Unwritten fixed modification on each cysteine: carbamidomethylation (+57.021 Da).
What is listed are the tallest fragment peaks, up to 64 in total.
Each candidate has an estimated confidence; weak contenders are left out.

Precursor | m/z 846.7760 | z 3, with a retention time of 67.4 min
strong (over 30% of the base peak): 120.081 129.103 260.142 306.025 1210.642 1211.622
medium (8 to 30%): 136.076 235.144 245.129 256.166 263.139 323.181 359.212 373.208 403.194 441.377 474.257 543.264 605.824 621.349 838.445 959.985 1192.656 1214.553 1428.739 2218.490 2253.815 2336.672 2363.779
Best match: MKVYVPTGFSAFPFELLHTPEK
Reliability: good, 90%
Mods: none
Molecular formula: C122H180N26O31S
Share of listed intensity explained: 66%
Bonds covered: 7 of 21
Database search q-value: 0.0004
From protein: Epoxide hydrolase 1 (EPHX1, P07099)
Protein positions: 390-411
Organism: Homo sapiens
Precursor neutral mass: 2537.306 Da
Residues the ladder does not order: M1-K2, Y4-V5, P6-S10, A11-F12, P13-H18, P20-K22
Peak assignments: y1-18 (129.103) | y10 (1210.642) | imm F (120.081) | b2 (260.142) | y3 (373.208) | imm Y (136.076) | VY internal (263.139) | y10(2+) (605.824) | b3 (359.212) | y10-18 (1192.656) | VY-28 internal (235.144) | y4 (474.257) | b5 (621.349) | PTGF internal (403.194) | FP internal (245.129) | y12 (1428.739)

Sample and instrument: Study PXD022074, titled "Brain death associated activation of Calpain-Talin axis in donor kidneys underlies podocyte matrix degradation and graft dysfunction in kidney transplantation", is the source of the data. Species sampled: Homo sapiens. Conditions of this sample: run type: fraction series; material: kidney cortex biopsy, pooled; fraction: gel slice 14. Proteolysis was carried out with trypsin. MS used: Q Exactive HF.